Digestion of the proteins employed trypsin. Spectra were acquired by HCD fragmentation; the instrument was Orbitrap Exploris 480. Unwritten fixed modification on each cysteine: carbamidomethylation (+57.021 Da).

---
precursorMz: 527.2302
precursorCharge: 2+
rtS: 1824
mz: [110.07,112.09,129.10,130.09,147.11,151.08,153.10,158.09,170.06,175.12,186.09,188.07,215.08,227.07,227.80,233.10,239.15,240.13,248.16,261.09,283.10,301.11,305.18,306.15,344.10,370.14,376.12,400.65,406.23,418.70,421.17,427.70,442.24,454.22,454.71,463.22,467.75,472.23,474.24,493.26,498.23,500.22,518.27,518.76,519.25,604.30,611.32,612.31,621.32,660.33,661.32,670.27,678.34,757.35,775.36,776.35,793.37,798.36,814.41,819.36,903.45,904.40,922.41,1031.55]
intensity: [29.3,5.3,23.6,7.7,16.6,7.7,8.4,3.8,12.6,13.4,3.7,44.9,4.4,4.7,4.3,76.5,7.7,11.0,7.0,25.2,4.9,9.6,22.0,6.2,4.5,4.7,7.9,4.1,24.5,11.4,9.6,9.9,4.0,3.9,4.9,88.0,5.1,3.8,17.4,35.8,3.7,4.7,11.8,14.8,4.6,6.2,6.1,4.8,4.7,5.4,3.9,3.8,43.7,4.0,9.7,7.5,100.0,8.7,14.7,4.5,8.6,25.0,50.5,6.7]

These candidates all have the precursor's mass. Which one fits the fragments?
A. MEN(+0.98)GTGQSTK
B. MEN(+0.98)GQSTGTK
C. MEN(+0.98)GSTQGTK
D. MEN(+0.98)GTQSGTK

Answer: B
Matched b and y ion counts: 8 for A, 11 for B, 9 for C and 9 for D.

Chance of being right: 99%
Ions assigned: y1 147.11; y2 248.16; y3 305.18; y4 406.23; y5 493.26; y6 621.32; y7 678.34; y8 793.37; y9 922.41; b2 261.09; b3 376.12; y1-H2O 129.10; y1-NH3 130.09; y6-NH3 604.30; y7-H2O 660.33; y7-NH3 661.32; y8-H2O 775.36; y8-NH3 776.35; y9-H2O 904.40; a2 233.10; internal GQ-CO 158.09; internal GQ 186.09; internal N(+0.98)GQ 301.11